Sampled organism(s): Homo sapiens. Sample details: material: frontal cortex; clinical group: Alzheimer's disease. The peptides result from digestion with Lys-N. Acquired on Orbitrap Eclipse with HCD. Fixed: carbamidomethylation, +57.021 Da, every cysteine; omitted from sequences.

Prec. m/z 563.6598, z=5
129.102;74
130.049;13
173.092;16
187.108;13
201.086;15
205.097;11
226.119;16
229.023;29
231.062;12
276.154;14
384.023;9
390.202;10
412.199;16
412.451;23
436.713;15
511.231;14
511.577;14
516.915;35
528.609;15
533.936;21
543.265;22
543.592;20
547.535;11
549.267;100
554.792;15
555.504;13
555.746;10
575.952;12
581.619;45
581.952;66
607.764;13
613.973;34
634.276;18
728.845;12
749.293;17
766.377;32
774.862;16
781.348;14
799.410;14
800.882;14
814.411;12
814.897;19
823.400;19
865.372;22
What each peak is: 130.049 is y1-H2O, 276.154 is y2, 390.202 is y3, 516.915 is b12^3, 549.267 is b13^3, 581.619 is b14^3, 581.952 is b14^3 13C, 613.973 is b15^3, 634.276 is y5, 749.293 is y6, 774.862 is b12^2, 814.897 is b13-NH3^2, 823.400 is b13^2
Candidate: KVIQWCTHHKDDPPPPEDDENKE
Estimated confidence: very likely
PTMs: only the fixed ones | Formula: C121H180N34O42S | Mass error: -3.2 ppm | Intensity explained: 42% | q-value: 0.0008 | Protein's organism: Homo sapiens | Precursor neutral mass: 2813.263 Da